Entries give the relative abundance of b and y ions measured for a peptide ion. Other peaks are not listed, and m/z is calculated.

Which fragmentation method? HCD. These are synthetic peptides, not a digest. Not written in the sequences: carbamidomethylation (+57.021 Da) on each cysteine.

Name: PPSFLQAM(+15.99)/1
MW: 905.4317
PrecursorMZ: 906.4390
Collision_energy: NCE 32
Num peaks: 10
166.053 140 y1
237.090 60 y2
282.145 280 b3
365.149 70 y3
429.213 749 b4
478.233 80 y4
542.297 999 b5
670.356 909 b6
741.393 619 b7
809.386 170 y7

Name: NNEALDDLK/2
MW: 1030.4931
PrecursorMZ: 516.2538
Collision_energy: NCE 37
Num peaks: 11
147.113 470 y1
229.093 390 b2
260.197 999 y2
302.171 20 y5^2
358.136 160 b3
375.224 350 y3
490.251 549 y4
603.335 749 y5
674.372 719 y6
803.415 240 y7
917.457 30 y8

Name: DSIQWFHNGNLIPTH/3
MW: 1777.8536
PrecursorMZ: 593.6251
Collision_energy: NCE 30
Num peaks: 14
156.077 450 y1
203.066 120 b2
257.124 80 y2
316.150 60 b3
354.177 999 y3
444.209 60 b4
467.261 110 y4
501.759 150 y9^2
575.294 100 y10^2
668.333 200 y11^2
732.363 110 y12^2
751.410 40 y7
788.905 50 y13^2
865.453 70 y8